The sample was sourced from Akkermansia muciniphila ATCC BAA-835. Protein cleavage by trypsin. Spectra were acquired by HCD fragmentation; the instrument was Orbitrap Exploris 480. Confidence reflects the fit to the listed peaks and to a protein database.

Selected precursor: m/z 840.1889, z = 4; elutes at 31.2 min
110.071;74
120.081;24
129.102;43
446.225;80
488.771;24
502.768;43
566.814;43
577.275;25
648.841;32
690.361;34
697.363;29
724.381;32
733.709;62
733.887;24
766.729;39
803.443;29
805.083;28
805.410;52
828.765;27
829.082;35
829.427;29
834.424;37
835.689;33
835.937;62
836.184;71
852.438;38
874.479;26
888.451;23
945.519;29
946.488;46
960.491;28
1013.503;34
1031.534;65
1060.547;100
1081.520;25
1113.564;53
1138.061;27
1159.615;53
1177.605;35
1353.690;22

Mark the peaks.
110.071 -> imm H | 446.225 -> b9^2 | 502.768 -> b10^2 | 566.814 -> b11^2 | 577.275 -> y5 | 648.841 -> y12^2 | 690.361 -> y6 | 697.363 -> b7 | 733.709 -> b21^3 | 733.887 -> y14^2 | 766.729 -> b22^3 | 803.443 -> y7 | 805.083 -> b23^3 | 805.410 -> b23^3 isotope | 828.765 -> b24^3 | 834.424 -> b8 | 835.689 -> parent-H2O^4 | 835.937 -> parent-NH3^4 | 836.184 -> parent-NH3^4 isotope | 852.438 -> b25^3 | 874.479 -> y8 | 945.519 -> y9 | 946.488 -> b18^2 | 1013.503 -> y19^2 | 1031.534 -> b20^2 | 1060.547 -> y10 | 1113.564 -> y21^2 | 1159.615 -> y11 | 1177.605 -> y22^2 | 1353.690 -> y13

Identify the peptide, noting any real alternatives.
* RPGSEAVHGIKTVSDVEELGHVDAALLCTPTR (99%)

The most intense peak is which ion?
The ion observed at m/z 1060.547 is y10. It represents the last 10 residues (DAALLCTPTR), charge 1+.